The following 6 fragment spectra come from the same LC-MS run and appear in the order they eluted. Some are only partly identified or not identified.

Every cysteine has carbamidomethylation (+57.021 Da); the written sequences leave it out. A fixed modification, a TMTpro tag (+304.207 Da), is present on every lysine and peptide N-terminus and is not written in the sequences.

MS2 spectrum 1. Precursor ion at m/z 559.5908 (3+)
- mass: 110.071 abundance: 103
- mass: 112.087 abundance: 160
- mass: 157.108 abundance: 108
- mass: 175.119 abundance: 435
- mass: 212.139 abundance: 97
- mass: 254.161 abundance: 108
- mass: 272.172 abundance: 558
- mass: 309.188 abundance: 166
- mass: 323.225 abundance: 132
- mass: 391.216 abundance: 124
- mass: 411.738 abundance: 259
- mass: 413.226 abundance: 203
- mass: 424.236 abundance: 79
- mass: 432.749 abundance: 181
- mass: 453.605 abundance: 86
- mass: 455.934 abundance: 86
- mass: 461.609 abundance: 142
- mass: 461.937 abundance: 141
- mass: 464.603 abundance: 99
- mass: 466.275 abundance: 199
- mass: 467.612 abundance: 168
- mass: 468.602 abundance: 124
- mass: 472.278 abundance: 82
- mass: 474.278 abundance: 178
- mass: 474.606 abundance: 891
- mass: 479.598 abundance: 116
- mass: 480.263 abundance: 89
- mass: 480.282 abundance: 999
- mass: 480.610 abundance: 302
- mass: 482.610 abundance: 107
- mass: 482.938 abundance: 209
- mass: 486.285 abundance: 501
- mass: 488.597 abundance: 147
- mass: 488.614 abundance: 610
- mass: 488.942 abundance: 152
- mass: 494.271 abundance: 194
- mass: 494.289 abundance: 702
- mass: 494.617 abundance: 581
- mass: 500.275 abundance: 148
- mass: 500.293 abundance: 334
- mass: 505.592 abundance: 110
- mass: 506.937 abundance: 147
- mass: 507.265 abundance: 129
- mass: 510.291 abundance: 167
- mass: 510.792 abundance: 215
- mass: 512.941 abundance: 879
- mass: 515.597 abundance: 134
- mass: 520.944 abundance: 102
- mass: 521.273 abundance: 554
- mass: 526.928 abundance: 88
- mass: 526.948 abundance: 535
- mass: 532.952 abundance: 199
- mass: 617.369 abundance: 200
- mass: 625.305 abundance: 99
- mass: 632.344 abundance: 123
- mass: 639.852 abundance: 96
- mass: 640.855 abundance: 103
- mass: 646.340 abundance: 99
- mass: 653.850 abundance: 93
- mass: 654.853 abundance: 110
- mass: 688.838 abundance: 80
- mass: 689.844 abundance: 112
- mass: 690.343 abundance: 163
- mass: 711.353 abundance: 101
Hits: no peptide assigned

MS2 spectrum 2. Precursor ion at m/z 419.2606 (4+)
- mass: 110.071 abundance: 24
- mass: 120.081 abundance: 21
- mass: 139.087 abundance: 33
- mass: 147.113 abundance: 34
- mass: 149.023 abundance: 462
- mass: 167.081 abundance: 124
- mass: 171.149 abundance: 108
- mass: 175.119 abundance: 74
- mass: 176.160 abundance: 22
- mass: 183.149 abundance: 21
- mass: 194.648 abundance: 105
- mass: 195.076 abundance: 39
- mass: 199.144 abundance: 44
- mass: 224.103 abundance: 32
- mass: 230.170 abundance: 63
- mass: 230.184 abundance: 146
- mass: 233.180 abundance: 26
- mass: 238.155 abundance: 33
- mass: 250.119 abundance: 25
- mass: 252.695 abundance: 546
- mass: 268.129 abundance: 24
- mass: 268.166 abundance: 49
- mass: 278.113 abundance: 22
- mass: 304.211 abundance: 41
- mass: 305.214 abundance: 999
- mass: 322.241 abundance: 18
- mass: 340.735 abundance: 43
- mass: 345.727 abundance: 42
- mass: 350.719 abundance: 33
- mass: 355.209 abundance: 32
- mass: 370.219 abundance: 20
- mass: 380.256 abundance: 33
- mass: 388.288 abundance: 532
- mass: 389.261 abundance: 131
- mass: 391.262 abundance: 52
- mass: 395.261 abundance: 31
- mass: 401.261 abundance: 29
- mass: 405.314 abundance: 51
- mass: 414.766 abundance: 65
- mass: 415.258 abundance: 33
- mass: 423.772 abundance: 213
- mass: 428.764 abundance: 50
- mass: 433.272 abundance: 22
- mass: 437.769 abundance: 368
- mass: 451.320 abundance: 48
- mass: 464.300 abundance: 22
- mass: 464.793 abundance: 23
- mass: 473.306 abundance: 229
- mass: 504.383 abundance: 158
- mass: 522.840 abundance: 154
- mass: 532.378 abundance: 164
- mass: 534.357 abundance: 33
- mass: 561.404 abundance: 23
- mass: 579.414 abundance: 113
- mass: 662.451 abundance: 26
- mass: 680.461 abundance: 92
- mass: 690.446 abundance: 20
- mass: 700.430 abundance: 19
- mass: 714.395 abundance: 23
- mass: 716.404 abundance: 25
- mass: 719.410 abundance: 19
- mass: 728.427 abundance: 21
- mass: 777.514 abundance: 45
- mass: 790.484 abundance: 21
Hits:
1) GLPGAQGAPGLK | outside chance
Peak annotations: {"305.21": "whole tag", "395.26": "y5++", "415.26": "y6-NH3++", "423.77": "y6++", "451.32": "y1+", "700.43": "b5+"}

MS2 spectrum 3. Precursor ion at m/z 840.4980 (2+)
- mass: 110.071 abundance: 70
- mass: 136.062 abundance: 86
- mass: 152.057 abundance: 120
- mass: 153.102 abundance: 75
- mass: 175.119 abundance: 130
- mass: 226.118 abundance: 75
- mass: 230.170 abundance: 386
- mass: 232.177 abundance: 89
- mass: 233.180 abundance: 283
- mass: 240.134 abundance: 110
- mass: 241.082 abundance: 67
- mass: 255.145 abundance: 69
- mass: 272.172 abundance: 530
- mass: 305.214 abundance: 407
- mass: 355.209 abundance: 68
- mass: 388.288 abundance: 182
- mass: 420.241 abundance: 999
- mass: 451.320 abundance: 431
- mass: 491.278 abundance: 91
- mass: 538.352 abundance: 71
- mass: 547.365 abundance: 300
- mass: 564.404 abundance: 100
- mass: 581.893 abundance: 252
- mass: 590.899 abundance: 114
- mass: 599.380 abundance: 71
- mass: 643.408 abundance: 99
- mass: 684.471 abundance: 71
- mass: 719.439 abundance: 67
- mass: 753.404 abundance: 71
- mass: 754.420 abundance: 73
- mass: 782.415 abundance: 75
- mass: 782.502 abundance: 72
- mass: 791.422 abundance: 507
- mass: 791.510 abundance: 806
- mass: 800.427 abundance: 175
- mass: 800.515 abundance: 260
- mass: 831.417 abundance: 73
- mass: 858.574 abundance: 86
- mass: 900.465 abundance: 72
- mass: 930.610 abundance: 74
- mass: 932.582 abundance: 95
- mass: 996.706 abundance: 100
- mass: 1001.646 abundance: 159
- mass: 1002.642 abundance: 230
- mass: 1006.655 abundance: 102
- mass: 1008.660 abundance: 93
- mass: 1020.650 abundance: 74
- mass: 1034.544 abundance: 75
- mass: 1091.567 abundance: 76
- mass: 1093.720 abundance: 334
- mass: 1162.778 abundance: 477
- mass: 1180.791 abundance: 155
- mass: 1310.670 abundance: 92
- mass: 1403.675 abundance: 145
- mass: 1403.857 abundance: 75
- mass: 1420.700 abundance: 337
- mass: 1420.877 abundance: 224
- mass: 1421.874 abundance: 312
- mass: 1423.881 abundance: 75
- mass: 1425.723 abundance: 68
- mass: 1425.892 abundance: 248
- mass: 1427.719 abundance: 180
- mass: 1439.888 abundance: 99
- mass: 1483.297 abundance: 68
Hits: no reliable match

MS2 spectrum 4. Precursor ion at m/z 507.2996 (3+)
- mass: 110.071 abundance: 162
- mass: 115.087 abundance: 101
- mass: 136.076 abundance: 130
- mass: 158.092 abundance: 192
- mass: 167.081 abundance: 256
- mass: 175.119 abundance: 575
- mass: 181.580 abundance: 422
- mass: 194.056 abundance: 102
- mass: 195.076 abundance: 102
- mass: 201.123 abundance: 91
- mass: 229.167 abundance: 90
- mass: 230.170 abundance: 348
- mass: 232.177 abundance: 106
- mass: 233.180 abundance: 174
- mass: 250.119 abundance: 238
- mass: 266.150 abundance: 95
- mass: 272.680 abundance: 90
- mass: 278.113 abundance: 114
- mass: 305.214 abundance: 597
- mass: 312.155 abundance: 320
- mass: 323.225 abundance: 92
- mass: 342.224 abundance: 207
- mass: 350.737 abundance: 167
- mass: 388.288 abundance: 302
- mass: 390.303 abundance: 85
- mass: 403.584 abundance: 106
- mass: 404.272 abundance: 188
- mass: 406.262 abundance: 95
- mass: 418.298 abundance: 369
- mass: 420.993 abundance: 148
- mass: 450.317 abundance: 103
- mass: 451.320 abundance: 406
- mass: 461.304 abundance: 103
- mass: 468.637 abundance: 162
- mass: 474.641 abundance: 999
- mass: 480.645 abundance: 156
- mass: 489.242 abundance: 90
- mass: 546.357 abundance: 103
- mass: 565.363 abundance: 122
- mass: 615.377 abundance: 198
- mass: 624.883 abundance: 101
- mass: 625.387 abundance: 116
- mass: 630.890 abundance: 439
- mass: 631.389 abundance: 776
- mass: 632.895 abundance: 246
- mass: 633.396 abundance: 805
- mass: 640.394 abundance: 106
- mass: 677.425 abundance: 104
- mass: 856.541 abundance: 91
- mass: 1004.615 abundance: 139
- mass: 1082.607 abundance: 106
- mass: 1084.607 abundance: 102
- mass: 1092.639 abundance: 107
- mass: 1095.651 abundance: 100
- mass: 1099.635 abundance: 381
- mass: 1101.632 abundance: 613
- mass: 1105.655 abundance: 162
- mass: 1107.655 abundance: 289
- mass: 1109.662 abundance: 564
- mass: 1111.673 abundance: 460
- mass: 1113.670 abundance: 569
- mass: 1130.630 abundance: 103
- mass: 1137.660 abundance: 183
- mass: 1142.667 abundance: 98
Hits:
1) LQS[Phospho]LSKR | outside chance
Peak annotations: {"158.09": "y1-NH3+", "175.12": "y1+", "305.21": "whole tag", "390.30": "a1+", "404.27": "y4++", "418.30": "b1+", "474.64": "precursor-H3PO4+++", "546.36": "b2+", "615.38": "b3-H3PO4+", "677.43": "y3-NH3+", "1004.62": "y6-H3PO4+"}

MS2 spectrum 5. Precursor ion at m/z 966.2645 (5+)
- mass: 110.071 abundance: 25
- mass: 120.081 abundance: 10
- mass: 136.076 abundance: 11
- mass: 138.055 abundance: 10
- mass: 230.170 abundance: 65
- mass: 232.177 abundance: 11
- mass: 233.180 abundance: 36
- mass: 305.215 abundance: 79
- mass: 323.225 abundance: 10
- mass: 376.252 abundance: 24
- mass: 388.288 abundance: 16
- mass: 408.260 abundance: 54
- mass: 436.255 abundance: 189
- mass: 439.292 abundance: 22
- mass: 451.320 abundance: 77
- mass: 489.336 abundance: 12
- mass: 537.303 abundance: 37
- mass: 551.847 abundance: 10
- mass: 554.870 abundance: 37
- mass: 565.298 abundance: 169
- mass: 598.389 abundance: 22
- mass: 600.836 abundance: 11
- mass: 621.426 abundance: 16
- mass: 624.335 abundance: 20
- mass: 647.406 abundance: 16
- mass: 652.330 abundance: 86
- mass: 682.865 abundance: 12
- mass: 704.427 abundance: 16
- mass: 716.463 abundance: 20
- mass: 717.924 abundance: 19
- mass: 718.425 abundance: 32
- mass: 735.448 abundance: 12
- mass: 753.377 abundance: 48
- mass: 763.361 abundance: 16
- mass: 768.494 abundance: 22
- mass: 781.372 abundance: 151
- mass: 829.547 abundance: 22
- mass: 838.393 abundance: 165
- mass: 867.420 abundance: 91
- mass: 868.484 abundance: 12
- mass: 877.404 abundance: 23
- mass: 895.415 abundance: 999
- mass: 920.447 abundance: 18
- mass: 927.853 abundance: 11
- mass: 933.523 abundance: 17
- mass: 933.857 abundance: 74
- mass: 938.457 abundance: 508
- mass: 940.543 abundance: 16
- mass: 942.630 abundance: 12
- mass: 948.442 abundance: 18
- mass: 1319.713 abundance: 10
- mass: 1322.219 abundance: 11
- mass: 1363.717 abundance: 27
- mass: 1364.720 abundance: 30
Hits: no confident match

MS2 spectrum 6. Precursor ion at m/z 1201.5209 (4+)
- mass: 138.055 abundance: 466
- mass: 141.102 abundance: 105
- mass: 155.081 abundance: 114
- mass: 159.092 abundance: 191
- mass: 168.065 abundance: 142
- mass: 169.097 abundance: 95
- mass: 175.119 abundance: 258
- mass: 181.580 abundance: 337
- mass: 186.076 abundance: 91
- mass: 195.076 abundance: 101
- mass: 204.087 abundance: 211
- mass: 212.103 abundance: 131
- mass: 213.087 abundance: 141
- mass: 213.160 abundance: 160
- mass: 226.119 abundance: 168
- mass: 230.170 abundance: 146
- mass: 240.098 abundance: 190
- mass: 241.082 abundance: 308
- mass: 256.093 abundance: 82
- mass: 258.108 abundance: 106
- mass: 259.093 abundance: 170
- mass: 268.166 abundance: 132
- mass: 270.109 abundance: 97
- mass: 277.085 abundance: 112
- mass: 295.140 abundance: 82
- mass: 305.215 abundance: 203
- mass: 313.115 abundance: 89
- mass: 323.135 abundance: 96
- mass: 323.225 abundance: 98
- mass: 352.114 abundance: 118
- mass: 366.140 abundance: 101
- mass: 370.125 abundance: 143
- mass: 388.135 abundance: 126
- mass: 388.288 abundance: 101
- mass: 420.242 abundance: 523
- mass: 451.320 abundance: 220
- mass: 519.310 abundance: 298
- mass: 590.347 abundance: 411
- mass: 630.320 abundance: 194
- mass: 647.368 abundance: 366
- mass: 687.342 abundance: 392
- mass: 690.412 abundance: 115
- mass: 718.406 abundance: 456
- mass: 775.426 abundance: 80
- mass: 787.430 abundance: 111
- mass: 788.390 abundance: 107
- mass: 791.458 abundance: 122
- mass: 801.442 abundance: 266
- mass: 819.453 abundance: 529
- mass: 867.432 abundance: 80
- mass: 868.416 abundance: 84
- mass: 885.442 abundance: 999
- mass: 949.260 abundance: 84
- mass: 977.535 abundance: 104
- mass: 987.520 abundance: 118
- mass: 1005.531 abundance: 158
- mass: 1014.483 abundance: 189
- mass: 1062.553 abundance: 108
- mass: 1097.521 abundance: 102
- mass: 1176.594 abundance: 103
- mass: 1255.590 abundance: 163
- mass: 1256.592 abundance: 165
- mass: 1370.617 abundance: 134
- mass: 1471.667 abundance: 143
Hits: unknown

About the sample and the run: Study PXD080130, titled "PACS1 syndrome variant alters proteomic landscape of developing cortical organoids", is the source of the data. The sample originates from Homo sapiens. The sample: material: cortical organoids. The peptides result from digestion with trypsin. Instrument = Orbitrap Fusion Lumos; fragmentation = HCD.